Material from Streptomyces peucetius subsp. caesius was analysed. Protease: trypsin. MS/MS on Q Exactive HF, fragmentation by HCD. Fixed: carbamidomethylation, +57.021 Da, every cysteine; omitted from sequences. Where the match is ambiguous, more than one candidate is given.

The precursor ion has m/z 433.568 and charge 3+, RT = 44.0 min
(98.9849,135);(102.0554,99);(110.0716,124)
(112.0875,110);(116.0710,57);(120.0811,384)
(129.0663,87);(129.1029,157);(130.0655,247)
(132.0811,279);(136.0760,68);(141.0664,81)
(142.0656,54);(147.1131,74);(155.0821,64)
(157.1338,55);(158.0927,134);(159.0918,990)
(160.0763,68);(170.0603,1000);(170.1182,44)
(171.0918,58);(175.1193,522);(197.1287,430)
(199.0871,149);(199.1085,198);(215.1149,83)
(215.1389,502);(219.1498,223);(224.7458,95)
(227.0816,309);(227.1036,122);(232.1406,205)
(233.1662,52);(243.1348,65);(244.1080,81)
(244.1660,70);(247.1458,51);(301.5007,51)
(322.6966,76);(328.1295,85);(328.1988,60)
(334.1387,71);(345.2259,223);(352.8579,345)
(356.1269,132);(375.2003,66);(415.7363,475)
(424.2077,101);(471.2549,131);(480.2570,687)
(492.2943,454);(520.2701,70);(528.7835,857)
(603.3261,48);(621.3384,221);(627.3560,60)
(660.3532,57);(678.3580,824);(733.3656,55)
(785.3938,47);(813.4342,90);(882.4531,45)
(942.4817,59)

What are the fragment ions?
ion	m/z
y1	175.1193
y3	375.2003
y5 2+	322.6966
y6 2+	415.7363
y7 2+	480.2570
y8 2+	528.7835
y8 3+	352.8579
b2	243.1348
y1-NH3	158.0927
y5-NH3	627.3560
y6-NH3	813.4342
y7-NH3	942.4817
y7-H2O 2+	471.2549
y8-NH3 2+	520.2701
a1	102.0554
a2	215.1389
imm. R-NH3	112.0875
imm. W	159.0918

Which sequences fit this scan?
ELPEWLRAER
Estimated confidence: confident